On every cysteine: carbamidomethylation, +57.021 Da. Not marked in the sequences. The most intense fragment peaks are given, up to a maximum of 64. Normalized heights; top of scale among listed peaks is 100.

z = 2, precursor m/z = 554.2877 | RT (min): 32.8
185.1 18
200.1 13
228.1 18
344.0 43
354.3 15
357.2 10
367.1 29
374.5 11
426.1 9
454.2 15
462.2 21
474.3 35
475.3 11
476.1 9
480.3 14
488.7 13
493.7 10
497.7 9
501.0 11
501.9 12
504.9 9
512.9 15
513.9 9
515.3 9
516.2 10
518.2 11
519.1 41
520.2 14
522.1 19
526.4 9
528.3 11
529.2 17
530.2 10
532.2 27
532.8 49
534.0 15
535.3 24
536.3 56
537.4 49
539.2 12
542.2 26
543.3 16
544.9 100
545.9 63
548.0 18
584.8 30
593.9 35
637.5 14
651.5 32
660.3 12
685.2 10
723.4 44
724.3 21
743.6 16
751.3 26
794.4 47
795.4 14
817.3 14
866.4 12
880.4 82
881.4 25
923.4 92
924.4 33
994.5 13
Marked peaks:
  480.3 y4
  723.4 y6
  794.4 y7
  923.4 y8
  994.5 y9
  185.1 b2
  357.2 a4
  367.1 y3 or b4-H2O
  462.2 y4-H2O or y8^2
  544.9 p-H2O^2
  795.4 y7 iso1
  924.4 y8 iso1
Top candidate: LAEANEIGYK - 0.98
Chemical formula: C49H78N12O17; Calculated monoisotopic mass: 1106.5608 Da; Intensity explained: 28%; Bond coverage: 5 of 9; Precursor neutral mass: 1106.561 Da; Stretches of unproven order: N5-E6, I7-K10

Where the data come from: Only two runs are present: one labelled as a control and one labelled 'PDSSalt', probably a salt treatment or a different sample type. The peptides come from proteins digested with trypsin. Fragmentation mode: CID. The fragment scans are low resolution (about ±0.5 m/z).